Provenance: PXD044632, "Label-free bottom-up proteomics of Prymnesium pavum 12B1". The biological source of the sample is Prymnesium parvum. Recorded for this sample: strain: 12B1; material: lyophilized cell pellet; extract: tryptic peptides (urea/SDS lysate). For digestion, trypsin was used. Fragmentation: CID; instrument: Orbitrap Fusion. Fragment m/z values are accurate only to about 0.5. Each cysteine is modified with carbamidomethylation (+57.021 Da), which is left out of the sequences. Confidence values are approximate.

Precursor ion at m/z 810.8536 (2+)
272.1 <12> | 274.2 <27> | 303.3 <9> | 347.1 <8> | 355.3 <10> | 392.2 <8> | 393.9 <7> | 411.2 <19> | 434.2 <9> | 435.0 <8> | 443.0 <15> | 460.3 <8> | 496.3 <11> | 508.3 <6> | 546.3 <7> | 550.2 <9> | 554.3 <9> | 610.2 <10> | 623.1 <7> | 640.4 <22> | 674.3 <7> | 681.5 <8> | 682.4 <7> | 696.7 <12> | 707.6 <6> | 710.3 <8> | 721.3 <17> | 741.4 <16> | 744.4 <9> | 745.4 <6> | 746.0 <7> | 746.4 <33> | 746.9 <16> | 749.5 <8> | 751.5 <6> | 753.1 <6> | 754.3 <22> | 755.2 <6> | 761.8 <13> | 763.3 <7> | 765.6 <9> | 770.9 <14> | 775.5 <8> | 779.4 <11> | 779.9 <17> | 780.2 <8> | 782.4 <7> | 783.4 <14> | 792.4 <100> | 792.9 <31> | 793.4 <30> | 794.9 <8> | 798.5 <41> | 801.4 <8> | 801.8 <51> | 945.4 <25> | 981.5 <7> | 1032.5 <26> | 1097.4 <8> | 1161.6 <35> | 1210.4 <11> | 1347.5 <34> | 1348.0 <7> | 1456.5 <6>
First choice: ICGEESFGTGGDHVR
Reliability: 0.99
Modifications: only the fixed ones | Theoretical neutral mass: 1619.6998 Da | Mass error: -4.4 ppm | Matched intensity: 37% | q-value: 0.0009 | From protein: phosphoglucomutase (alpha-D-glucose-1,6-bisphosphate-dependent) (AB1Y20_004914, A0AB34J0L0) | Position in protein: 415-429 | Precursor neutral mass: 1619.693 Da | Residues the ladder does not order: C2-E4, G10-D12, H13-R15
Peaks accounted for:
272.1 <12> ? | 274.2 <27> y2+ or b2+ | 303.3 <9> a3+ | 347.1 <8> ? | 355.3 <10> ? | 392.2 <8> ? | 393.9 <7> ? | 411.2 <19> y3+ | 434.2 <9> ? | 435.0 <8> ? | 443.0 <15> ? | 460.3 <8> b4+ | 496.3 <11> ? | 508.3 <6> y4-H2O+ | 546.3 <7> ? | 550.2 <9> ? | 554.3 <9> ? | 610.2 <10> ? | 623.1 <7> ? | 640.4 <22> y6+ | 674.3 <7> ? | 681.5 <8> ? | 682.4 <7> ? | 696.7 <12> ? | 707.6 <6> ? | 710.3 <8> ? | 721.3 <17> ? | 741.4 <16> y7+ | 744.4 <9> ? | 745.4 <6> ? | 746.0 <7> ? | 746.4 <33> ? | 746.9 <16> ? | 749.5 <8> ? | 751.5 <6> ? | 753.1 <6> ? | 754.3 <22> y14++ | 755.2 <6> ? | 761.8 <13> ? | 763.3 <7> ? | 765.6 <9> ? | 770.9 <14> ? | 775.5 <8> ? | 779.4 <11> ? | 779.9 <17> ? | 780.2 <8> ? | 782.4 <7> ? | 783.4 <14> ? | 792.4 <100> ? | 792.9 <31> ? | 793.4 <30> ? | 794.9 <8> ? | 798.5 <41> y8+ | 801.4 <8> ? | 801.8 <51> precursor-H2O++ | 945.4 <25> y9+ | 981.5 <7> b9+ | 1032.5 <26> y10+ | 1097.4 <8> ? | 1161.6 <35> y11+ | 1210.4 <11> b12+ | 1347.5 <34> y13+ or b13+ | 1348.0 <7> ? | 1456.5 <6> ?